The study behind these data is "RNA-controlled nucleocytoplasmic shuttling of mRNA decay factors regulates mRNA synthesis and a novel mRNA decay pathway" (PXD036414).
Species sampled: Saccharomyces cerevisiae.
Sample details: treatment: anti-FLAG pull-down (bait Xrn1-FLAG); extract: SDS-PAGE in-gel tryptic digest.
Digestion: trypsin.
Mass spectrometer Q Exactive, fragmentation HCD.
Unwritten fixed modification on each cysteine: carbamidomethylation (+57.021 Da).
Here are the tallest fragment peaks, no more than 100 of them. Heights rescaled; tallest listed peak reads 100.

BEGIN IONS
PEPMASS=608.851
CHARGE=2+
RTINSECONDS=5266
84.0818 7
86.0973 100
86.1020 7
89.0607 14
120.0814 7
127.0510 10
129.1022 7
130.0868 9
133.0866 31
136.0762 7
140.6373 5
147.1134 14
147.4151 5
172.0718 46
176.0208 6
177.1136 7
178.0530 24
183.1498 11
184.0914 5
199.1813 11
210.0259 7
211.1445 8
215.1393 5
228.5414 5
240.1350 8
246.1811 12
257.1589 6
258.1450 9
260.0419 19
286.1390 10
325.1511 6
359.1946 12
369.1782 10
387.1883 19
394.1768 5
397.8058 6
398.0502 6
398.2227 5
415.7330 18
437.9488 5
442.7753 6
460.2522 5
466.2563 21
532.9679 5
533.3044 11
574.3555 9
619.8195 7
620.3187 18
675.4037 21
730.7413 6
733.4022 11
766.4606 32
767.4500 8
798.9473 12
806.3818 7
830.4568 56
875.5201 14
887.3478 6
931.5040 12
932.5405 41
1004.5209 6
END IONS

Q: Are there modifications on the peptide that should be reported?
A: No.

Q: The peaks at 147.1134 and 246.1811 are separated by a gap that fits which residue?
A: They sit 99.0677 apart, and that matches valine (V) (residue mass 99.0684).

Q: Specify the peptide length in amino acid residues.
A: Peptide length = 12 residues.

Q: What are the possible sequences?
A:
1. GNLGSLTSQLVK - 0.99

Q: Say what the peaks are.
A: 84.0818 is imm K-NH3, 86.0973 is imm L/I, 129.1022 is y1-H2O, 130.0868 is y1-NH3, 147.1134 is y1, 172.0718 is b2, 240.1350 is internal-LGS-H2O, 246.1811 is y2, 257.1589 is a3, 258.1450 is internal-LGS, 325.1511 is b4-NH3, 359.1946 is internal-GSLT, 574.3555 is y5, 675.4037 is y6, 875.5201 is y8, 932.5405 is y9

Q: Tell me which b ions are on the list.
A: b2.